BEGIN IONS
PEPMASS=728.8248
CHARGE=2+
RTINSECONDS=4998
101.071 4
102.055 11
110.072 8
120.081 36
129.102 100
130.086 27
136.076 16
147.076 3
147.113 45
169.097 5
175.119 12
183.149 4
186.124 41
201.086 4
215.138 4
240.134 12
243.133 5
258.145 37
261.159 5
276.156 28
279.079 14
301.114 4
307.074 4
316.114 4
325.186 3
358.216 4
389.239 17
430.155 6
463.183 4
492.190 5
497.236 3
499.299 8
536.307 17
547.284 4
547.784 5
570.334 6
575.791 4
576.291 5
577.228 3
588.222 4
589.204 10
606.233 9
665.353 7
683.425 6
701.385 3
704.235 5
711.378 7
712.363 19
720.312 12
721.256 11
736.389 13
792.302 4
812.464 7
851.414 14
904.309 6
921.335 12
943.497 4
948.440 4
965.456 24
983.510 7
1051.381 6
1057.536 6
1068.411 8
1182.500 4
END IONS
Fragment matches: y_1 +K (147.113), y_2 +E (276.156), y_3 +L (389.239), y_4 +F (536.307), y_5 +E (665.353), y_6 +A (736.389), y_7 +D (851.414), y_8 +N (965.456), y_9^2 +K (547.284), y_10^2 +G (575.791), b_2 +C(+39.99)Y (307.074), b_4 +GK (492.190), b_5 +N (606.233), b_6 +D (721.256), b_7 +A (792.302), b_8 +E (921.335), b_9 +F (1068.411), y_1-H2O (129.102), y_1-NH3 (130.086), y_2-H2O (258.145), y_8-NH3 (948.440), b_5-H2O (588.222), b_5-NH3 (589.204), b_6-NH3 (704.235), b_8-NH3 (904.309), b_9-NH3 (1051.381), a_2 (279.079), precursor-NH3^2 (720.312), internal GK (186.124), internal AE (201.086), internal LE-CO (215.138), internal LE (243.133), internal FL (261.159), internal NDA (301.114), internal DAE (316.114), internal NDAE (430.155), internal DAEF (463.183), imm. E (102.055), imm. F (120.081), imm. Y (136.076), y_10^2 isotope (576.291)
Matches:
1. C(+39.99)YGKNDAEFLEK (confidence 0.75)
2. another sequence or form (confidence 0.25)
Measured neutral mass: 1455.635 Da

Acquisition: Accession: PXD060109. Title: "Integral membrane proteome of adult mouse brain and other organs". The specimen is from Mus musculus. The sample: genotype: wild type; material: kidney; extract: integral membrane fraction (carbonate-extracted); time: adult. Digestion protease: trypsin.